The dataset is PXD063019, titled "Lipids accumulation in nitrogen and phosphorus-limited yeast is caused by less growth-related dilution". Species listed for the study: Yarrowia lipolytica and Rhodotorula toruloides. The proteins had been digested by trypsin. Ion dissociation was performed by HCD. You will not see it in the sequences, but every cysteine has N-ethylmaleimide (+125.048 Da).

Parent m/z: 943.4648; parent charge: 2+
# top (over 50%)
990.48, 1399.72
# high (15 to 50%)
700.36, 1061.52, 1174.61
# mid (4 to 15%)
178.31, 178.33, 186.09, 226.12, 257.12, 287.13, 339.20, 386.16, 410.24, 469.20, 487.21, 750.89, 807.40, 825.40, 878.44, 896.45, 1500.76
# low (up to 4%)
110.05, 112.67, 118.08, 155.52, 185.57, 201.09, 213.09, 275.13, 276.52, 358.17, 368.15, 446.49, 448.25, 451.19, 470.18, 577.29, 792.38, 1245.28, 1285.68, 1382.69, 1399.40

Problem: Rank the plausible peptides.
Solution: EAGQTPQLAPTQSETTAR (very high, 99%)

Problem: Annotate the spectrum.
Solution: 1399.72 [y13], 990.48 [y9], 1061.52 [y10], 700.36 [y13 2+], 1174.61 [y11], 469.20 [b5-H2O], 226.12 [int. PQ], 1500.76 [y14], 339.20 [int. PQL], 487.21 [b5], 186.09 [int. GQ], 807.40 [b8-H2O], 257.12 [int. AGQ], 750.89 [y14 2+], 825.40 [b8], 878.44 [b9-H2O], 410.24 [int. PQLA], 287.13 [int. GQT], 386.16 [b4], 896.45 [b9], 470.18 [b5-NH3], 358.17 [a4], 448.25 [y4], 577.29 [y5], 792.38 [y7], 1382.69 [y13-NH3], 368.15 [b4-H2O], 201.09 [b2]

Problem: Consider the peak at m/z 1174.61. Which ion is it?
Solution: What appears at m/z 1174.61 is y11, namely the last 11 residues (LAPTQSETTAR), charge 1+.